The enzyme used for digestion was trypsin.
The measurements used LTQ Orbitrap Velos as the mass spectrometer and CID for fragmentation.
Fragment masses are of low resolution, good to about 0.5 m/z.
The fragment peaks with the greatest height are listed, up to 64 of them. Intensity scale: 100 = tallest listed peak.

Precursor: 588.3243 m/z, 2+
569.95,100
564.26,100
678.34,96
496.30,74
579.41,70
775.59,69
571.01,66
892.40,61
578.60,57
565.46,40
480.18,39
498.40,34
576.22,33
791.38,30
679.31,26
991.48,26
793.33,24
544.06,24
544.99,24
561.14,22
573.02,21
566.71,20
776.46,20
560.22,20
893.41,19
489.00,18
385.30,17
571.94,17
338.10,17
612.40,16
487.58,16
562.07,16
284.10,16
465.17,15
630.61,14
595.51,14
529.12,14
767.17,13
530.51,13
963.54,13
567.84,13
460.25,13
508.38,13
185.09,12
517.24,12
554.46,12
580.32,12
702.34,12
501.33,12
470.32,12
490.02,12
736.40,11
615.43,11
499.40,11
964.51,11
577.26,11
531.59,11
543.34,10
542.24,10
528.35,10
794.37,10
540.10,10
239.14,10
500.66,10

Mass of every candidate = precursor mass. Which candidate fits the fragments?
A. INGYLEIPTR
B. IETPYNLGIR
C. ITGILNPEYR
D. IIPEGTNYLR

Answer: C
Matching the b and y ions to the spectrum gives 3 for A, 2 for B, 8 for C and 2 for D.

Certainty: very strong, 99%
Peak annotations: y2 = 338.10, y4 = 564.26, y5 = 678.34, y6 = 791.38, b4 = 385.30, b5 = 498.40, b6 = 612.40, precursor-H2O 2+ = 579.41, b5 isotope = 499.40, y5 isotope = 679.31